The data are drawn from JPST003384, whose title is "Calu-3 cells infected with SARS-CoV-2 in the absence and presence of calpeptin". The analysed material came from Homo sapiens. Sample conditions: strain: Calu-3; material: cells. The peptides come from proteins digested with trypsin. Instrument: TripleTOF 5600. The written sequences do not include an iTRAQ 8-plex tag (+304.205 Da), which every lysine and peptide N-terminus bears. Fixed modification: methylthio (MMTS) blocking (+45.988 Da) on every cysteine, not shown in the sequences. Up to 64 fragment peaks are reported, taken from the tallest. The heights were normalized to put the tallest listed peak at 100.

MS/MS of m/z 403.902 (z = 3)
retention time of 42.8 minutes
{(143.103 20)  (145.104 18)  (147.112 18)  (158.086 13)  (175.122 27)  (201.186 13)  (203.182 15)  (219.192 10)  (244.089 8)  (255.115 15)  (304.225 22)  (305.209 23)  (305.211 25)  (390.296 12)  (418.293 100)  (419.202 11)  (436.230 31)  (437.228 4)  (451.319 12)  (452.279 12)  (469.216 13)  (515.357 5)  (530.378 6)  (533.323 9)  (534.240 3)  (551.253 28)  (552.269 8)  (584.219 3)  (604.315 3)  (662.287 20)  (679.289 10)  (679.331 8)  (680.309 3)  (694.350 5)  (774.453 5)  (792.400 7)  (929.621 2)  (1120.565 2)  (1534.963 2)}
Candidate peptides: {"LLQDFNR": "highly likely"}
Formula: C47[13C]7H88N15[15N]O15; Calculated mass: 1208.6820 Da; Protein match: DNA-dependent protein kinase catalytic subunit (PRKDC, P78527); Protein's organism: Homo sapiens
Fragment ions: 175.122 y1, 244.089 int(QD), 305.211 tag ion, 390.296 a1, 418.293 b1, 419.202 y3-NH3, 436.230 y3, 534.240 y4-NH3, 551.253 y4, 662.287 y5-NH3, 774.453 b4, 792.400 y6